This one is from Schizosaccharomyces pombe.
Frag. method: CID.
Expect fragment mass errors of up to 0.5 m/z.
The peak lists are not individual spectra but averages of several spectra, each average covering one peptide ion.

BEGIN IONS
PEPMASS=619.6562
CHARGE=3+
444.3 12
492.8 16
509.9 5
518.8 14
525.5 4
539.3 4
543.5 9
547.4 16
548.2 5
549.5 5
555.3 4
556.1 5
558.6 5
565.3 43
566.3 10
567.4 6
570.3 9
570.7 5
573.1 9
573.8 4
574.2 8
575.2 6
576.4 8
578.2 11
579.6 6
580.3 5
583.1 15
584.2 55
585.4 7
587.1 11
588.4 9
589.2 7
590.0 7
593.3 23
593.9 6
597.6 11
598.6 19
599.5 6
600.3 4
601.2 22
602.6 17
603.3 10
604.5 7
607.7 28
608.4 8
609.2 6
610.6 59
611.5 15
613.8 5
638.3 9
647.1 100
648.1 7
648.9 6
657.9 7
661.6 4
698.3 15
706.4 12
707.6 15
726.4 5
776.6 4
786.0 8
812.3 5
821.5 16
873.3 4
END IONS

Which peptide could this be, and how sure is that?
HQVSIPPNYDYVPISK
Confidence: 99%

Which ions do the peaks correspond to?
444.3 y4, 543.5 y5, 706.4 y6, 821.5 y7, 492.8 y8²⁺, 598.6 y10²⁺, 647.1 y11²⁺, 565.3 b5, 518.8 b9²⁺, 576.4 b10²⁺, 707.6 b12²⁺, 547.4 b5-H2O, 566.3 b5 isotope

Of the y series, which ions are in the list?
y4, y5, y6, y7, y8, y10 and y11.

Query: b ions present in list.
b5, b9, b10 and b12.